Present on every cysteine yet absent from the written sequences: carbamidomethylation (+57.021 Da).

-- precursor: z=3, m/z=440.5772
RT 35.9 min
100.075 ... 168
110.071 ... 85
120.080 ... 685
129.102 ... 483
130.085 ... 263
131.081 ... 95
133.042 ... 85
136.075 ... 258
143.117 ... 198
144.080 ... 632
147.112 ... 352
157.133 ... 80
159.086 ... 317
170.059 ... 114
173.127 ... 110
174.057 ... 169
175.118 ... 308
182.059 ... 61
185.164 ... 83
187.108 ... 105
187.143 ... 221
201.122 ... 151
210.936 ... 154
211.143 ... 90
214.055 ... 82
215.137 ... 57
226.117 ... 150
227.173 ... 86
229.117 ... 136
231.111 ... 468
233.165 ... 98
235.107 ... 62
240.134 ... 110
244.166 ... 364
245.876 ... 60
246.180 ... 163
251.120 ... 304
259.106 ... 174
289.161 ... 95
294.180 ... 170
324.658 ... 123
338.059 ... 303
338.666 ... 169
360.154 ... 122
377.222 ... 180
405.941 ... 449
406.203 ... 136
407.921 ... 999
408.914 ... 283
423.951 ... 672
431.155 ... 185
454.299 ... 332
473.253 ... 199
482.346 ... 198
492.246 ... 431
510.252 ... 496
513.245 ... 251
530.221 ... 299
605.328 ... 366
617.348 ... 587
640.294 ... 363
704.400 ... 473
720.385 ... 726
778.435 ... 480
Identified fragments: 147.112 y1 | 246.180 y2 | 377.222 y3 | 492.246 y4 | 605.328 y5 | 704.400 y6 | 129.102 y1-18 | 130.085 y1-17 | 131.081 a2
Proposed sequence: GTTLDKVIDMVK, highly likely, 90%
Monoisotopic mass: 1318.7166 Da
Intensity explained: 17%
Cleavages seen: 6 of 11
Observed mass: 1318.710 Da
Stretches of unproven order: G1-K6

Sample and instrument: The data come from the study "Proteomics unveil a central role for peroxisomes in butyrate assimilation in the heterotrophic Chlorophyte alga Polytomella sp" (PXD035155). Organism: Polytomella sp. SAG 198.80. Conditions of this sample: strain: SAG 198.80; material: cells; medium: HAP medium with acetate (1 gC/L); time: exponential growth phase. enzyme=trypsin. The experiment used Q Exactive HF as its mass spectrometer.